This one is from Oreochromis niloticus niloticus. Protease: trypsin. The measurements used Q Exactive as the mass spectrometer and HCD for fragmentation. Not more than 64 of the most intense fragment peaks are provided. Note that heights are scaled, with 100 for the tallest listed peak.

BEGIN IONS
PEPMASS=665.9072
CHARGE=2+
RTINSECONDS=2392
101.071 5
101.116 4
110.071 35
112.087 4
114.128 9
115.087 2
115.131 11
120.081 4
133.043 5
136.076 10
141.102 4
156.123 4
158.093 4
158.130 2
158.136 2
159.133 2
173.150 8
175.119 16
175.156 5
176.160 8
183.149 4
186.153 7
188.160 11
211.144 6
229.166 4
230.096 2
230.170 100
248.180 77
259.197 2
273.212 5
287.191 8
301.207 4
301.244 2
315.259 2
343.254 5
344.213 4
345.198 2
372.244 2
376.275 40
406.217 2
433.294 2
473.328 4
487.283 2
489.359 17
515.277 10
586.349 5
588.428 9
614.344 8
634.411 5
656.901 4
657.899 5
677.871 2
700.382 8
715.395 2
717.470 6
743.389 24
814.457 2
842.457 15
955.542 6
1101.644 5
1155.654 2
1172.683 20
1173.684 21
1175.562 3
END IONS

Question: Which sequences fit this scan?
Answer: (tmt)-GGGNVEVLK(tmt)
P(correct): 99%

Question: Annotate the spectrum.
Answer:
- y1, 376.275
- y2, 489.359
- y3, 588.428
- y4, 717.470
- b1, 287.191
- b2, 344.213
- b4, 515.277
- b5, 614.344
- b6, 743.389
- b7, 842.457
- b8, 955.542
- a1, 259.197
- a4, 487.283
- a5, 586.349
- a6, 715.395
- a7, 814.457
- precursor-H2O 2+, 656.901
- tag ion, 230.170

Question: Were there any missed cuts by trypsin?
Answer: There are none.